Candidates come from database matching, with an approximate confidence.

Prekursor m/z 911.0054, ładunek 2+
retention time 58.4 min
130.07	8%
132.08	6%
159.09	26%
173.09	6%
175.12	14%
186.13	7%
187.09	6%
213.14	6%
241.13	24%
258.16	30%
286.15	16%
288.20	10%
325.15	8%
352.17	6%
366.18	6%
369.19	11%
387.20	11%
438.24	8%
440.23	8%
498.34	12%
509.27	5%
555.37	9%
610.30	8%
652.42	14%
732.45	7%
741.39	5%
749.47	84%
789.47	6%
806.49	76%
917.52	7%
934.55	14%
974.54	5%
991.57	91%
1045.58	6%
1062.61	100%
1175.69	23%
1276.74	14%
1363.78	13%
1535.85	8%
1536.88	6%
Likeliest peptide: WVTASTIAGQGPPGPILR
Posterior probability: 0.99
Lower-ranked matches: none
Modified residues: none; Chemical formula: C83H133N23O23; Monoisotopic mass: 1819.9945 Da; Intensity explained: 83%; Species: Homo sapiens; Residues the ladder does not order: W1-V2, P13-G14, P15-I16
Fragment ions:
159.09	immonium W
173.09	int. TA
175.12	y1
258.16	a2
286.15	b2
288.20	y2
369.19	b3-H2O
387.20	b3
440.23	b4-H2O
498.34	y4
652.42	y6
741.39	b7-H2O
749.47	y7
789.47	y8-NH3
806.49	y8
917.52	y9-NH3
934.55	y9
974.54	y10-NH3
991.57	y10
1045.58	y11-NH3
1062.61	y11
1175.69	y12
1276.74	y13
1363.78	y14
1535.85	y16

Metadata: The sample comes from Homo sapiens. Frag. method: HCD.